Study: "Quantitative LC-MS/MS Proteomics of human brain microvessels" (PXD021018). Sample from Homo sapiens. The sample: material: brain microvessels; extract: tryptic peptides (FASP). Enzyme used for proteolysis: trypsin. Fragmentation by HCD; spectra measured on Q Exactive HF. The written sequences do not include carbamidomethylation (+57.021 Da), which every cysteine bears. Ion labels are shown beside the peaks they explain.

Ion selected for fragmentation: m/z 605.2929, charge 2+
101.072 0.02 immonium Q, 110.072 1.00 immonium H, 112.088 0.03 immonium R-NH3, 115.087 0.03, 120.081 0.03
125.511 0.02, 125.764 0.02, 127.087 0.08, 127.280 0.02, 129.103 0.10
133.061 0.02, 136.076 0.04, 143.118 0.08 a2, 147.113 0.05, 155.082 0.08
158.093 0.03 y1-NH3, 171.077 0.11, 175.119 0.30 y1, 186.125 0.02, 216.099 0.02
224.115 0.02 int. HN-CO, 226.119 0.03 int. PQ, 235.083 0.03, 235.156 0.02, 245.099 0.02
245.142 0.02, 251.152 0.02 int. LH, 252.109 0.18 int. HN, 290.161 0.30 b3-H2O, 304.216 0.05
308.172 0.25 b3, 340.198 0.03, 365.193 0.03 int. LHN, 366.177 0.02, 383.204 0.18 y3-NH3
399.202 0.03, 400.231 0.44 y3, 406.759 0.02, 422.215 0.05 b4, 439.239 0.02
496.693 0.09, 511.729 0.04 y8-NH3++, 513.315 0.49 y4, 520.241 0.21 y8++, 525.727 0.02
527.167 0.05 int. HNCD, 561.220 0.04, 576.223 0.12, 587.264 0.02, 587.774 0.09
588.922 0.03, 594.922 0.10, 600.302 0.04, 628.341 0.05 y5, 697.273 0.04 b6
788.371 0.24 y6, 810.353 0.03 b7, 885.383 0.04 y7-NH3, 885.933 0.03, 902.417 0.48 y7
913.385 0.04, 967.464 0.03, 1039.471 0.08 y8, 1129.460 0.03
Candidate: GLHNCDIPQR - 0.99
Elemental formula: C49H80N18O16S
Theoretical neutral mass: 1208.5720 Da
Precursor mass error: -0.7 ppm
Matched intensity: 75%
Cleavages seen: 7 of 9
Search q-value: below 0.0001
Species: Homo sapiens
Measured neutral mass: 1208.571 Da
Peptide ends: one end was not made by the enzyme